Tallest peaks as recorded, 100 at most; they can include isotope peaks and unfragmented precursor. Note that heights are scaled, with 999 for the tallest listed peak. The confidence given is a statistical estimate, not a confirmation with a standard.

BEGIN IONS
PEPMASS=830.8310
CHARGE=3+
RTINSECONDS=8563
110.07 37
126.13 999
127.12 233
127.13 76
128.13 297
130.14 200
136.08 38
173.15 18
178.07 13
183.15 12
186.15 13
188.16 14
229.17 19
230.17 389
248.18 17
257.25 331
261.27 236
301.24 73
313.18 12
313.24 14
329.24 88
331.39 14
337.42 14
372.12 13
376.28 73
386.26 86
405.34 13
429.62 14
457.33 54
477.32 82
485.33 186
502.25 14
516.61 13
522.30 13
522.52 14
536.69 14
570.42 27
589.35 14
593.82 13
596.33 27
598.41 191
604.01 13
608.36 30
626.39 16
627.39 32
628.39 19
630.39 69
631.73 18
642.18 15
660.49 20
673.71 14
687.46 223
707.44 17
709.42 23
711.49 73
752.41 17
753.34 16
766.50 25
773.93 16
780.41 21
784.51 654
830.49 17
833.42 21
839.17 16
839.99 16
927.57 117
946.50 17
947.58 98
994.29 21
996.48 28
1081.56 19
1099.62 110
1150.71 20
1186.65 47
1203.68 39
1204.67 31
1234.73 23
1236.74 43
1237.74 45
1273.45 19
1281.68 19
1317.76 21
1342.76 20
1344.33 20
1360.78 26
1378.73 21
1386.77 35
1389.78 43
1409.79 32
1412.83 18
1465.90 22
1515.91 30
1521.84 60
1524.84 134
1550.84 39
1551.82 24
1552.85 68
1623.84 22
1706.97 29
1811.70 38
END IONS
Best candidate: [TMT6plex]-VGVIITDGDSK[TMT6plex]YPPLTK[TMT6plex]
How sure: 0.99
Formula: C106[13C]12H195N22[15N]3O32; Theoretical neutral mass: 2489.4714 Da; Precursor error: -0.1 ppm; Protein: Uncharacterized protein (MGAL_10B005637, A0A8B6FYG0); Residues: 550-566; Organism: Mytilus galloprovincialis; Order not fixed by the main ion series: T6-D7, G8-D9, P14-L15
Fragment annotation:
- 126.13: reporter ion
- 127.12: reporter ion
- 127.13: reporter ion
- 128.13: reporter ion
- 130.14: reporter ion
- 136.08: Imm-Y
- 230.17: intact tag
- 301.24: a1
- 329.24: b1
- 376.28: y1
- 386.26: b2
- 457.33: a3
- 477.32: y2
- 485.33: b3
- 570.42: a4
- 598.41: b4
- 608.36: internal-SK[TMT6plex]Y
- 687.46: y4
- 711.49: b5
- 766.50: y5-H2O
- 784.51: y5
- 927.57: b7
- 947.58: y6
- 1099.62: b9
- 1186.65: b10
- 1706.97: b12

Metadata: Sample species: Mytilus galloprovincialis. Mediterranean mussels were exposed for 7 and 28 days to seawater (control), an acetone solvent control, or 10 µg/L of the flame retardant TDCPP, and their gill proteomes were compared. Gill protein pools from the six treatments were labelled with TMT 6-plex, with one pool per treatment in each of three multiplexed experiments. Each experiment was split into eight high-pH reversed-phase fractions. Conditions of this sample: run type: fraction series; material: gills; mixed conditions: control, solvent control (acetone) and TDCPP 10 µg/L at 7 and 28 days; extract: high pH reversed-phase peptide fraction; fraction: fraction 7. Digestion was done with trypsin. Instrument = LTQ Orbitrap Elite.